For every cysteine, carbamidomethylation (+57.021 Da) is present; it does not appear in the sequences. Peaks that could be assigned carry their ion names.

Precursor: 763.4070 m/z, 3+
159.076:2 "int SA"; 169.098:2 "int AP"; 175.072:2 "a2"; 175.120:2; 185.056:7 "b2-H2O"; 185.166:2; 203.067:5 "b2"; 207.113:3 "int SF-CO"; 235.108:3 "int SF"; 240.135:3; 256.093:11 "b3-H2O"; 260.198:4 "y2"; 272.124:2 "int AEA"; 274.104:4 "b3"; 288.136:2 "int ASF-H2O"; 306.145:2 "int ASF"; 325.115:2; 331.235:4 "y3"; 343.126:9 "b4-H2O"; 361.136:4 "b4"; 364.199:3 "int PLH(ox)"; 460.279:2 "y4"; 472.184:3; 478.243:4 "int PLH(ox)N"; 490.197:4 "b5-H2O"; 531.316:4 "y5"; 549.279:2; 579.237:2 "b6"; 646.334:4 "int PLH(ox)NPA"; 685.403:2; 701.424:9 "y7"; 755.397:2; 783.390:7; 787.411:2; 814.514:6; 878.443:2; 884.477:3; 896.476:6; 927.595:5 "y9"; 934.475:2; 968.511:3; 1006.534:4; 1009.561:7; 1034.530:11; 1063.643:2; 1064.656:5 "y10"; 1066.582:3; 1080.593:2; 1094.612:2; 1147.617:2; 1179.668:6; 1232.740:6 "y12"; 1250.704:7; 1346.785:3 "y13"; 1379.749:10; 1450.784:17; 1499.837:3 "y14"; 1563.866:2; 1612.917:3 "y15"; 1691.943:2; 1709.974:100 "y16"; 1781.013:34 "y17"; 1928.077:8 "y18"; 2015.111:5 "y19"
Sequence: DSASFAPLH(ox)NPAHLIGIAEALK (90%)
Modifications: oxidation on H9 | Precursor mass error: +1.3 ppm | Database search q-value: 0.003 | Protein match: Acetate kinase (ackA, A0ABD0BSG2) | Residues: 115-136 | Protein's organism: Enterobacter cloacae | Precursor neutral mass: 2287.199 Da | Residues the ladder does not order: D1-S2, P11-A12, G16-I17, L21-K22

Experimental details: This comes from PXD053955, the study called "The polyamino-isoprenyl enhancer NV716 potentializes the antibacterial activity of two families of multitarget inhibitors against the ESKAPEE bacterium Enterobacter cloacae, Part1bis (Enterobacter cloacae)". Species of origin: Enterobacter cloacae. Recorded for this sample: strain: ATCC 23355; material: cell lysate; extract: streptavidin enrichment of click-labelled proteins. Proteins were digested with trypsin. The mass spectrometer used for acquisition was Q Exactive Plus. Where isotope peaks gave a fragment's charge, it was converted to its singly charged m/z.